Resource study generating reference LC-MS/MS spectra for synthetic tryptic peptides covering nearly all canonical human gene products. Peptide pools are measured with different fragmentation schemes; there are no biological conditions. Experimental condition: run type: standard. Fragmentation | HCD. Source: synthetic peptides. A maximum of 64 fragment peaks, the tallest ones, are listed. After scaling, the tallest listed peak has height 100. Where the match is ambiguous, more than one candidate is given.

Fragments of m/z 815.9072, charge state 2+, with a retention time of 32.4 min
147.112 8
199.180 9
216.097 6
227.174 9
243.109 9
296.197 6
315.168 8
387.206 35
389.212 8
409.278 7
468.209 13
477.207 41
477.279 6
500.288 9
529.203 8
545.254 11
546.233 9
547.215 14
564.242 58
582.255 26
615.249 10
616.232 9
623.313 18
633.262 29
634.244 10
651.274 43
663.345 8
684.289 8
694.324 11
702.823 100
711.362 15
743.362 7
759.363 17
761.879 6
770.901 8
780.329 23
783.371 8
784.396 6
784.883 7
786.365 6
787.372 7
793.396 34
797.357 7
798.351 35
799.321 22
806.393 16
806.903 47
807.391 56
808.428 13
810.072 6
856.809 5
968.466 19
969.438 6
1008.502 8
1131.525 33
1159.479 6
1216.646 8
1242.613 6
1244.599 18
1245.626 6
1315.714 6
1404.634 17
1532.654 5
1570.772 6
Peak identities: 147.112: y1 | 389.212: y3 | 623.313: y5 | 808.428: y7 | 968.466: y8 | 1131.525: y9 | 1244.599: y10 | 1404.634: y11 | 702.823: y11^2 | 759.363: y12^2 | 227.174: b2 | 387.206: b3 | 500.288: b4 | 663.345: b5 | 1008.502: b8 | 1242.613: b10 | 199.180: a2 | 806.903: precursor-H2O^2 | 807.391: precursor-NH3^2 | 243.109: internal NQ | 477.207: internal SFNQ
Call: LIC[Carbamidomethyl]IYC[Carbamidomethyl]GKSFNQK
Conf.: high
Chemical formula: C72H115N19O20S2
Bonds covered: 9 of 12